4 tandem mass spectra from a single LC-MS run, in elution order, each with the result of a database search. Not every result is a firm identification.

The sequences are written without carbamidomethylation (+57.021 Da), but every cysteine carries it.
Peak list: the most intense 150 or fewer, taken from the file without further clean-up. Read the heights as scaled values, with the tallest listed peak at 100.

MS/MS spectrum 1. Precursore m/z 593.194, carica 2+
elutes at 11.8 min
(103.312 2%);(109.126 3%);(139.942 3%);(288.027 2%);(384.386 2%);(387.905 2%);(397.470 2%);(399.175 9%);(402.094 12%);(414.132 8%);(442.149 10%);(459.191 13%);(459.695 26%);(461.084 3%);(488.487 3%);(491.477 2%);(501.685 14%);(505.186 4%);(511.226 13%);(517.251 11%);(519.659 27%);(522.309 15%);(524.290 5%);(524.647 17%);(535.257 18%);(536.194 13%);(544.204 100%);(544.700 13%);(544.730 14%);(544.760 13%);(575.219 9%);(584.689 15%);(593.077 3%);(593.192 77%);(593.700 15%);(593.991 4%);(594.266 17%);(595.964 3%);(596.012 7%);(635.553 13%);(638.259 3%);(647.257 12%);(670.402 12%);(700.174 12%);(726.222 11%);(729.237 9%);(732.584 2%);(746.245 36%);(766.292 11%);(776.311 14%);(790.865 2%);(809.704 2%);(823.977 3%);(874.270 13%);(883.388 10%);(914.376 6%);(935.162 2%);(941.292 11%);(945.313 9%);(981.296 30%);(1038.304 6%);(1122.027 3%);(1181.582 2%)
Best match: FGHGS(+79.97)DY(+79.97)SR
Reliability: 0.90
Lower-ranked matches: nothing close
Assignments:
399.175 → b4
505.186 → y3
519.659 → y8++
544.204 → p-H3PO4++
584.689 → p-NH3++
593.192 → p++
746.245 → y6-H3PO4
981.296 → y7
1038.304 → y8

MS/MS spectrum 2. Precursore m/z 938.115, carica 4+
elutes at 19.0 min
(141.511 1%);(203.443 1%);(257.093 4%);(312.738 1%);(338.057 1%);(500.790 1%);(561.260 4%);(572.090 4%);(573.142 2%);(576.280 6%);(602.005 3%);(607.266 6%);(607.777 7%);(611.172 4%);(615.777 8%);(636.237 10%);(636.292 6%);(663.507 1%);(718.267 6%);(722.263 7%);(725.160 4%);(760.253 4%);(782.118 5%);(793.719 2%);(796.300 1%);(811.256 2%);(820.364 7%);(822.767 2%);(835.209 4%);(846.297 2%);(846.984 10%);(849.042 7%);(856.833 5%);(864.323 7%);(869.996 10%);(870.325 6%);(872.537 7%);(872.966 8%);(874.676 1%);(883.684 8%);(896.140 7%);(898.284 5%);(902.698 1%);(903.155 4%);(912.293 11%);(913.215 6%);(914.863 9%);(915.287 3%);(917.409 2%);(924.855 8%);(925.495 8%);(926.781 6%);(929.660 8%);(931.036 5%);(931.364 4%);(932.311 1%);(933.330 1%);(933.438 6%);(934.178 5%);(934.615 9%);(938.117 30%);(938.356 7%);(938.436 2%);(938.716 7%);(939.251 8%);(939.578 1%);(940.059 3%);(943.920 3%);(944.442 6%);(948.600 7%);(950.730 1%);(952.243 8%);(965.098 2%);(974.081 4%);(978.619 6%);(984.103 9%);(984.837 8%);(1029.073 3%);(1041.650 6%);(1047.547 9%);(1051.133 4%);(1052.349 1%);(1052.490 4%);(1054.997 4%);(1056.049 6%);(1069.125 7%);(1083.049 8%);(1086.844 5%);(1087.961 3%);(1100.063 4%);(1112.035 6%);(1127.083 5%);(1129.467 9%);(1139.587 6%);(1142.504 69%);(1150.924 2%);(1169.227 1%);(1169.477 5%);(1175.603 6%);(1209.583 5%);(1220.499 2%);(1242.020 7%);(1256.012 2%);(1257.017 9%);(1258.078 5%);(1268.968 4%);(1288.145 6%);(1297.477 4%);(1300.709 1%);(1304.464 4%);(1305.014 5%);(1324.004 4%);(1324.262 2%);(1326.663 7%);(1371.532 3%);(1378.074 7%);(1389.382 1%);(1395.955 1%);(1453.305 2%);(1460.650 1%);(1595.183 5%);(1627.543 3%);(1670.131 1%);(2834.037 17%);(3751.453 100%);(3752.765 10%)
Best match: QRS(+79.97)DDESPSTSSGSS(+79.97)DADQRDPAAPEPEEQEER
Reliability: 0.10
Lower-ranked matches: QRS(+79.97)DDESPSTSSGS(+79.97)SDADQRDPAAPEPEEQEER [0.10]; QRS(+79.97)DDESPSTSS(+79.97)GSSDADQRDPAAPEPEEQEER [0.10]; QRS(+79.97)DDESPSTS(+79.97)SGSSDADQRDPAAPEPEEQEER [0.05]
The doubt is over which residue is modified.
Assignments (top candidate):
561.260 → y4
607.266 → y10++
811.256 → b6
846.297 → b23+++
869.996 → b24+++
870.325 → b24+++ iso1
898.284 → b7
938.117 → p++++
1142.504 → y9
1268.968 → b23++
1304.464 → b24++
1378.074 → y25++
2834.037 → b26

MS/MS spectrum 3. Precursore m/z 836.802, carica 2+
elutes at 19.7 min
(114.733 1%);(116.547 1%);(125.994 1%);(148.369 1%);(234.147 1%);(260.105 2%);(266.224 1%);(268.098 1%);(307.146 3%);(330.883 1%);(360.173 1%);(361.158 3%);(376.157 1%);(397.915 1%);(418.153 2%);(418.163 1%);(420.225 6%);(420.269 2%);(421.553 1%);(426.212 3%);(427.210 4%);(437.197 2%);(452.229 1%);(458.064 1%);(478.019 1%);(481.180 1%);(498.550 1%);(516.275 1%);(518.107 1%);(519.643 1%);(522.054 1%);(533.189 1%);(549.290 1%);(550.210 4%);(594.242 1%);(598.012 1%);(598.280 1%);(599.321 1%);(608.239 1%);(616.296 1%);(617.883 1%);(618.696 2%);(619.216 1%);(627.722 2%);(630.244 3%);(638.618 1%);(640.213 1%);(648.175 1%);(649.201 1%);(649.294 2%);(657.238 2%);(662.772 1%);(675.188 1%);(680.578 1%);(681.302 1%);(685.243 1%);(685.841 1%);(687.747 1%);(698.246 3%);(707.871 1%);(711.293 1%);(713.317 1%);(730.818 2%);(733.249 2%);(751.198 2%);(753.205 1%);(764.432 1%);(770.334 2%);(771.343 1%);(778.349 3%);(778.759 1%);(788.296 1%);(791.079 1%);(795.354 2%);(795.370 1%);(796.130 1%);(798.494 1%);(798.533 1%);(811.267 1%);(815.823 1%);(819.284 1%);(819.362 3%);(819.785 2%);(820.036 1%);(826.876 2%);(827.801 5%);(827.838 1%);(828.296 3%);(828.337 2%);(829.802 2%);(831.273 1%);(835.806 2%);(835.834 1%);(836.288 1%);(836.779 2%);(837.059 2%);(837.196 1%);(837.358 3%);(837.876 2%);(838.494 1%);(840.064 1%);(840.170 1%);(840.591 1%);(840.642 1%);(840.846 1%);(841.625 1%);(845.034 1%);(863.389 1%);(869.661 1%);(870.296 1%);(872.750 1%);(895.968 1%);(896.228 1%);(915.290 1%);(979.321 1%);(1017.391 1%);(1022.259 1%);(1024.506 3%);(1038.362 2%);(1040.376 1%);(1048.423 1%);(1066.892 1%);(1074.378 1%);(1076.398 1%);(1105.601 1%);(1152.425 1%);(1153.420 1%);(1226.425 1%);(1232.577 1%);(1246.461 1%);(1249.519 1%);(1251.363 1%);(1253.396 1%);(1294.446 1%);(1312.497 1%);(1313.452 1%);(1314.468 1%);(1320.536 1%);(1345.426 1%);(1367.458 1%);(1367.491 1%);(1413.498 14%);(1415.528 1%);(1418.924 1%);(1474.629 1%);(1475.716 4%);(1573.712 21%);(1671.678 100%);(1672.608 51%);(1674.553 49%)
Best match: CVTCNY(+79.97)CSQLCK
Reliability: 0.80
Lower-ranked matches: CVTCNYCS(+79.97)QLCK [0.10]
The doubt is over which residue is modified.
Assignments (top candidate):
260.105 → b2
307.146 → y2
361.158 → b3
420.225 → y3
698.246 → y10-H2O++
795.354 → y6
827.801 → p-H2O++
828.296 → p-H2O++ iso1
1038.362 → y7
1152.425 → y8
1153.420 → y8 iso1
1253.396 → b9
1294.446 → y9-H2O
1413.498 → y10
1672.608 → p

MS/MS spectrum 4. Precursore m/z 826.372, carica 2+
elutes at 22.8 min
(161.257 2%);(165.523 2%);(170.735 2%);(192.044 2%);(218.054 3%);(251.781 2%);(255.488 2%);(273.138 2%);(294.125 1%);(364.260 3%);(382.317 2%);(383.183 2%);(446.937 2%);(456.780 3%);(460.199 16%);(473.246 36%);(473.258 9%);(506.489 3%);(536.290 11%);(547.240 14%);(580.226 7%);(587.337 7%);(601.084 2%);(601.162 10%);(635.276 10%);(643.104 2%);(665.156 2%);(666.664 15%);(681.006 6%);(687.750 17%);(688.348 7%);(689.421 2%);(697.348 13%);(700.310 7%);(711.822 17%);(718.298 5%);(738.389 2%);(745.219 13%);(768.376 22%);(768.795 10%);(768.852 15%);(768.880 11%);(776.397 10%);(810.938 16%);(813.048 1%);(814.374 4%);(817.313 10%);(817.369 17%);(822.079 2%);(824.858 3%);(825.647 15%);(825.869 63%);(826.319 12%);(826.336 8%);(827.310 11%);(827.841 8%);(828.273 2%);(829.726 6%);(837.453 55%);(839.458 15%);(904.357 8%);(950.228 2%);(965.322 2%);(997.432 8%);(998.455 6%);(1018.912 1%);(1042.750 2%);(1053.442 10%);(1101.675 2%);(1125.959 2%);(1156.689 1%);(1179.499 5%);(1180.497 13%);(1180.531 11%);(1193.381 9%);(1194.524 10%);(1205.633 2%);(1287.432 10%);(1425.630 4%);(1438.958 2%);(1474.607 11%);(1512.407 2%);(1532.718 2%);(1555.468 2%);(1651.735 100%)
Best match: TQTESST(+79.97)PPGIPGGSR
Reliability: 0.40
Lower-ranked matches: TQTESS(+79.97)TPPGIPGGSR [0.35]; TQTES(+79.97)STPPGIPGGSR [0.10]
The doubt is over which residue is modified.
Assignments (top candidate):
460.199 → b4
473.246 → y5
547.240 → b5
711.822 → y14++
814.374 → b8-H3PO4
817.369 → p-H2O++
837.453 → y9
1179.499 → b11
1651.735 → p

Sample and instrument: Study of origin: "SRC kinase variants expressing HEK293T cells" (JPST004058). The sample was obtained from Homo sapiens. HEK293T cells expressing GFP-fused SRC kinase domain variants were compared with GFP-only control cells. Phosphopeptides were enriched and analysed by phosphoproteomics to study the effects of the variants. Recorded for this sample: strain: HEK293T; material: cell lysate; extract: TiO2 phosphopeptide enrichment. The proteins were cleaved with trypsin.